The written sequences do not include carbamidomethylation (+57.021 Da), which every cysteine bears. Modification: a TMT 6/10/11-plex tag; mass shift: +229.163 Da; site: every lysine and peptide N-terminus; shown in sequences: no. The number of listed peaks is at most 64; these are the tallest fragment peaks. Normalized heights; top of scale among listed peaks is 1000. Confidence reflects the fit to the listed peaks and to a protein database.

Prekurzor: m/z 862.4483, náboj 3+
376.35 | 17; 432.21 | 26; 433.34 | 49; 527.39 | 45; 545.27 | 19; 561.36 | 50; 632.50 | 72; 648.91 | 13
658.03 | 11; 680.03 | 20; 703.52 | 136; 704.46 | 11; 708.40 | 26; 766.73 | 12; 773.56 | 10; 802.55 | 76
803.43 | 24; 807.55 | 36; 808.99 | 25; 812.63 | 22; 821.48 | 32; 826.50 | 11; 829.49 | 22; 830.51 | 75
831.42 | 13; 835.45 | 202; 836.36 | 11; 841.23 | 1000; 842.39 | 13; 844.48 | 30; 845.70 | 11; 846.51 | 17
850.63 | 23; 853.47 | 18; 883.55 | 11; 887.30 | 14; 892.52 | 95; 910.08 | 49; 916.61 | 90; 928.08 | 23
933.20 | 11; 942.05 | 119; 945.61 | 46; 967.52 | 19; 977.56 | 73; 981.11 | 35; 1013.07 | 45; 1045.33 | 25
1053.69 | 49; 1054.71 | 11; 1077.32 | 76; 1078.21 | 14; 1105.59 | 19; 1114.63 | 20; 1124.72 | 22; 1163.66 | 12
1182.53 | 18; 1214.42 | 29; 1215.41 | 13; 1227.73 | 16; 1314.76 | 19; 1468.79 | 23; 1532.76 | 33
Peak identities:
433.34  y2
561.36  y3
632.50  y4
703.52  y5
802.55  y6
916.61  y7
1053.69  y8
1124.72  y9
432.21  b2
708.40  b4
807.55  b5
1532.76  b11
835.45  b12^2+
892.52  b13^2+
942.05  b14^2+
977.56  b15^2+
1013.07  b16^2+
1077.32  b17^2+
704.46  y5 M+1
803.43  y6 M+1
1054.71  y8 M+1
Best hit: SDIYVCM[Oxidation]ISFAHNVAAQGK
Estimated probability: 98%
Next best: none found
Modified residues: oxidation on M7; Mass error: +1.8 ppm; Explained intensity: 41%; Organism: Homo sapiens; Precursor neutral mass: 2584.323 Da

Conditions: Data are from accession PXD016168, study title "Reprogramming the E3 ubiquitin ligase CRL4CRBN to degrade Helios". The biological source of the sample is Homo sapiens. Sample details: run type: fraction series; strain: Jurkat; material: cells; health: T-cell acute lymphoblastic leukemia cell line; time: 4 hours; tmt channels: vehicle (DMSO) x3, ALV1 1 µM, ALV2 1 µM; fraction: 14. Enzymatic digestion was performed using trypsin. MS2 spectra: CID, acquired on Orbitrap Fusion Lumos. MS2 resolution: low (0.5 m/z tolerance).